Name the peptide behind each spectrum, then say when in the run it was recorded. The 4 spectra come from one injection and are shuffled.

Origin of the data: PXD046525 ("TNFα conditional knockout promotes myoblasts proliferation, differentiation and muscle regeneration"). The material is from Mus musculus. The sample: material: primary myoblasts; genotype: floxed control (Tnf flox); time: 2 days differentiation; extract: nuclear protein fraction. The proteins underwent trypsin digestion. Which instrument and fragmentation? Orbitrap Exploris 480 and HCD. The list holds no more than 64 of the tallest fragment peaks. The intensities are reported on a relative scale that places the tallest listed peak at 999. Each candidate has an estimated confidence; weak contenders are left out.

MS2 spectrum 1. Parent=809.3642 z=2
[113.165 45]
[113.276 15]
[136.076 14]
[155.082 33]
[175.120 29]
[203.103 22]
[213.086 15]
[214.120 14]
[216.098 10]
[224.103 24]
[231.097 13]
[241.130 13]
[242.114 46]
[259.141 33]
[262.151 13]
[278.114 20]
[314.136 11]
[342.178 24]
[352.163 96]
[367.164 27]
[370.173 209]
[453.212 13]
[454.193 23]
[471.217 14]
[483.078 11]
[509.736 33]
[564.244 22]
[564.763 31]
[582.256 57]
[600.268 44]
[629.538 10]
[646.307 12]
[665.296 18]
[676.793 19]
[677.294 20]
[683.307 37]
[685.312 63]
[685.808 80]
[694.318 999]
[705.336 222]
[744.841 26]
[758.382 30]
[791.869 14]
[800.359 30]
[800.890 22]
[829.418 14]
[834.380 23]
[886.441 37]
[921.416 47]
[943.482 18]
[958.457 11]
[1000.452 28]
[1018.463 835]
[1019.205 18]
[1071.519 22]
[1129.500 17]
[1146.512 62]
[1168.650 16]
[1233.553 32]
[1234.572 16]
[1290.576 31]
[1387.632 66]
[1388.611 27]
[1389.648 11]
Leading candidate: ETPGSQPSEPCSGVSR (99%)
Fragment assignments:
- y14(2+), 694.318
- y10, 1018.463
- y7, 705.336
- internal-PGSQ, 370.173
- y14-NH3(2+), 685.808
- y14, 1387.632
- y14-H2O(2+), 685.312
- y11, 1146.512
- b6-H2O, 582.256
- y9, 921.416
- internal-PGS, 242.114
- b6, 600.268
- y10(2+), 509.736
- internal-PG, 155.082
- y12, 1233.553
- y13, 1290.576
- y11-H2O(2+), 564.763
- precursor-H2O(2+), 800.359
- y1, 175.120
- y10-H2O, 1000.452
- b4-H2O, 367.164
- y15(2+), 744.841
- internal-PGS-H2O, 224.103
- y8, 834.380
- b5-H2O, 454.193
- a2, 203.103
- y11-NH3, 1129.500
- b2-H2O, 213.086
- b2, 231.097
- y2, 262.151
- internal-PSE, 314.136
- internal-SQ, 216.098
Elution time: 14.0 minutes

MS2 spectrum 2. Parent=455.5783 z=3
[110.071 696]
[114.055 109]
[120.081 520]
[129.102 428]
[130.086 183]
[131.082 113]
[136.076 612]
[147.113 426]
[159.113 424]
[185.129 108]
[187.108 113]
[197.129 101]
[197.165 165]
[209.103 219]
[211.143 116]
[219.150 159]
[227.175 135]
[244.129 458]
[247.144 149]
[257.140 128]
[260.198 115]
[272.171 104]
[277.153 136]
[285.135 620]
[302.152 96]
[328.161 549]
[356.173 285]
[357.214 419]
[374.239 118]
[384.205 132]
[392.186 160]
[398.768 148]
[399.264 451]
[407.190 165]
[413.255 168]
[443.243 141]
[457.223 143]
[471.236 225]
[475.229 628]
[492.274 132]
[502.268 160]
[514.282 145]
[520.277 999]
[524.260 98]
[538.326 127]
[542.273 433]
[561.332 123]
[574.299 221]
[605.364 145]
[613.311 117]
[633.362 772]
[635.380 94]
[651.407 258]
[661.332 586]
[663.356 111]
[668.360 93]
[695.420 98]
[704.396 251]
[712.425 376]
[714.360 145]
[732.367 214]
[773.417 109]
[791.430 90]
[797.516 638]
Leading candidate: KDLYLASVFHAT (99%)
Fragment assignments:
- b4, 520.277
- b5, 633.362
- immonium H, 110.071
- y4, 475.229
- internal-FH, 285.135
- immonium Y, 136.076
- y6, 661.332
- y3, 328.161
- immonium F, 120.081
- b2, 244.129
- internal-SV-CO, 159.113
- b3, 357.214
- internal-FHA, 356.173
- b6, 704.396
- internal-SVFH, 471.236
- y5, 574.299
- internal-HA, 209.103
- y7, 732.367
- b4-H2O, 502.268
- internal-VF-CO, 219.150
- internal-VF, 247.144
- y7-H2O, 714.360
- a5, 605.364
- y4-H2O, 457.223
- internal-LY, 277.153
- internal-VFH, 384.205
- internal-FH-CO, 257.140
- internal-SV, 187.108
- b7-H2O, 773.417
- b2-NH3(2+), 114.055
- internal-LA, 185.129
- b7, 791.430
Elution time: 58.9 minutes

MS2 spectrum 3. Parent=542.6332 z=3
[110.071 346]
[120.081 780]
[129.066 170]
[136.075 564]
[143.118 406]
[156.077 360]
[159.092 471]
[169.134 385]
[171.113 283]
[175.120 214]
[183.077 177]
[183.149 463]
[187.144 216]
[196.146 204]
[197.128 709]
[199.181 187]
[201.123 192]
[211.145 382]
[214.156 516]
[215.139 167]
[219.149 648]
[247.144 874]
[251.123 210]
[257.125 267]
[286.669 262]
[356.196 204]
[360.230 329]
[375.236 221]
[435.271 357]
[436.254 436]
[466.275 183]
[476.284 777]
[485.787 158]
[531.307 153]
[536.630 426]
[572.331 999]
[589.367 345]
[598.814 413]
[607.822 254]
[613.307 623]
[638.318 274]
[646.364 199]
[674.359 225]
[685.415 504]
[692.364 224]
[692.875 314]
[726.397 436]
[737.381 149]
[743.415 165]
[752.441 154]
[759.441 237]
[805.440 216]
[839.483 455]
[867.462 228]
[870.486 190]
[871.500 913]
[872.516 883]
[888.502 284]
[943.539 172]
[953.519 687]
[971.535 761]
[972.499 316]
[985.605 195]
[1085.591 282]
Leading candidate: QIGLEN[Deamidated]VWLHFIR (99%)
Fragment assignments:
- y4, 572.331
- y6, 871.500
- immonium F, 120.081
- y7-NH3, 953.519
- a2, 214.156
- y5, 685.415
- immonium W, 159.092
- y6(2+), 436.254
- b12(2+), 726.397
- precursor-H2O(3+), 536.630
- y9-H2O(2+), 598.814
- y3, 435.271
- immonium H, 110.071
- y11(2+), 692.875
- y8, 1085.591
- b6-H2O, 638.318
- y4(2+), 286.669
- y9(2+), 607.822
- y1, 175.120
- y7(2+), 485.787
- b7-H2O, 737.381
Elution time: 84.2 minutes

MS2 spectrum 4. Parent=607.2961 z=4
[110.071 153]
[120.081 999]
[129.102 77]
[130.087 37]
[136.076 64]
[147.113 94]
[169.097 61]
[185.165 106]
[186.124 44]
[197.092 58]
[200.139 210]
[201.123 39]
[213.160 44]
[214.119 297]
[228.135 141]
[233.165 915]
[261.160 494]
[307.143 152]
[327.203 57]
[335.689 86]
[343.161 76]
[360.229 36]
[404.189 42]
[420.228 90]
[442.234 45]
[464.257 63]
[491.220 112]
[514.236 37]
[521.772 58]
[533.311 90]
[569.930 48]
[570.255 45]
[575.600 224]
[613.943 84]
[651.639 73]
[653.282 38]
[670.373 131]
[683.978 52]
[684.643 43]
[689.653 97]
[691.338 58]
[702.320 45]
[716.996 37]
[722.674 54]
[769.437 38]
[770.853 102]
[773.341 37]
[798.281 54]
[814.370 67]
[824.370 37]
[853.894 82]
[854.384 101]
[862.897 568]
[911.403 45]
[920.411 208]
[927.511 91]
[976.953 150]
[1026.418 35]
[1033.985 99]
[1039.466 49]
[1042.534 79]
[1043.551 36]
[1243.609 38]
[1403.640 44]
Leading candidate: FLVNLDPSHC[Carbamidomethyl]SNN[Deamidated]GTVHLIC[Carbamidomethyl]K (99%)
Fragment assignments:
- immonium F, 120.081
- a2, 233.165
- y15(2+), 862.897
- b2, 261.160
- internal-VN, 214.119
- y15(3+), 575.600
- internal-NL-CO, 200.139
- y16(2+), 920.411
- immonium H, 110.071
- y2, 307.143
- y17(2+), 976.953
- internal-NL, 228.135
- y5, 670.373
- internal-LV-CO, 185.165
- y13(2+), 770.853
- y15-NH3(2+), 854.384
- y18(3+), 689.653
- y1, 147.113
- y8, 927.511
- y4, 533.311
- y3, 420.228
- y5(2+), 335.689
- y16(3+), 613.943
- y15-H2O(2+), 853.894
- y9, 1042.534
- y1-H2O, 129.102
- internal-NLD, 343.161
- y17(3+), 651.639
- y14(2+), 814.370
- y8(2+), 464.257
- y9(2+), 521.772
- internal-LVN, 327.203
- y19(3+), 722.674
- y16-H2O(2+), 911.403
- y12(2+), 702.320
- y12, 1403.640
- internal-VN-CO, 186.124
- internal-LV, 213.160
- internal-TV, 201.123
- y6, 769.437
- y11, 1243.609
- y13(3+), 514.236
- y1-NH3, 130.087
- b3, 360.229
Elution time: 62.0 minutes